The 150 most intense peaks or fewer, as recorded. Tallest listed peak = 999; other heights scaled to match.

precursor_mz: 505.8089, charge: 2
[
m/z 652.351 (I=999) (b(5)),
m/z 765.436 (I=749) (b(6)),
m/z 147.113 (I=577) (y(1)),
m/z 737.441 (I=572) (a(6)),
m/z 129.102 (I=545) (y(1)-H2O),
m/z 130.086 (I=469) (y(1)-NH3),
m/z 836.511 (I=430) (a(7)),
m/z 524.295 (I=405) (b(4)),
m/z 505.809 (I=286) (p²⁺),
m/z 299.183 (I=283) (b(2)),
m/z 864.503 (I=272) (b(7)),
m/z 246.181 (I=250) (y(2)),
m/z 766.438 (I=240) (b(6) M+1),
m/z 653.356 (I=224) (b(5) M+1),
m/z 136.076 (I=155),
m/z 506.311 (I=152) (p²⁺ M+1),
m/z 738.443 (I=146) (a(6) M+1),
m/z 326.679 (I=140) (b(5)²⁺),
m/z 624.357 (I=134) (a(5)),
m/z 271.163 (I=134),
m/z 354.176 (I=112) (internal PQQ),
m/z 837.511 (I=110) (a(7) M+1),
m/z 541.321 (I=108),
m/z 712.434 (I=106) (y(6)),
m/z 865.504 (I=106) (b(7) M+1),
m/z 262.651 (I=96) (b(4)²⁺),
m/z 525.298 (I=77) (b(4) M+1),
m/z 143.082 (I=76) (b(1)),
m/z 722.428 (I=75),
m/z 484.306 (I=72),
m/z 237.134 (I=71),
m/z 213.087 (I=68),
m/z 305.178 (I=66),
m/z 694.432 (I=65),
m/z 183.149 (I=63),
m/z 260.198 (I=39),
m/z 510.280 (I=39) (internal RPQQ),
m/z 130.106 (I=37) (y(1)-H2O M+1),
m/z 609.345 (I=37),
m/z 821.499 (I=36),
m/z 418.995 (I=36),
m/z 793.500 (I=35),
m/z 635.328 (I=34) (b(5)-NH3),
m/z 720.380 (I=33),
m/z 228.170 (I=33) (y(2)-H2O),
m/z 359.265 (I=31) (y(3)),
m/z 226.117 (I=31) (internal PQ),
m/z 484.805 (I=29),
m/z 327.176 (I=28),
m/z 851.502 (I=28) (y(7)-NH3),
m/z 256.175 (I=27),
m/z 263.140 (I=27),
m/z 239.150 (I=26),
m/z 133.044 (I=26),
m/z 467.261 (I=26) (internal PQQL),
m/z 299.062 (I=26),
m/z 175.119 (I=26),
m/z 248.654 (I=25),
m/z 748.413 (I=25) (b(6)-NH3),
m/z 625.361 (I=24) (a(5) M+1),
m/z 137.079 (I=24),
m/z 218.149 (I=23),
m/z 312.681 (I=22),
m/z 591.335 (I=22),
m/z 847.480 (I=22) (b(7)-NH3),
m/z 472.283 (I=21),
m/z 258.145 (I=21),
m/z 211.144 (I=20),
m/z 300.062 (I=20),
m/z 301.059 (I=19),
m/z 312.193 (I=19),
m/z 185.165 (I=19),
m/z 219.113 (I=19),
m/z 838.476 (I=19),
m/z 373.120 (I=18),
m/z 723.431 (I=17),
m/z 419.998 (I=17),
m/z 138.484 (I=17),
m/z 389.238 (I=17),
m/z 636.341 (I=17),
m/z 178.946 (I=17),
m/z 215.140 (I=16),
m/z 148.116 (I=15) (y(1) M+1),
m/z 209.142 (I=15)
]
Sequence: (carb)-VRPQQLVK (0.90)
PTMs: carbamylation on the N-terminus | Formula: C44H79N15O12 | Theoretical neutral mass: 1009.6033 Da | Precursor mass error: -0.0 ppm | Share of listed intensity explained: 82% | Bonds covered: 6 of 7 | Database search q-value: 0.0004 | Observed mass: 1009.603 Da

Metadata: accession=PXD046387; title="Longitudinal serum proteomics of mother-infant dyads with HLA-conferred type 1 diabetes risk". organism=Homo sapiens. The sample: material: serum; clinical group: HLA-conferred type 1 diabetes risk. Digest: trypsin. Tandem mass spectra were obtained on Q Exactive HF by means of HCD fragmentation.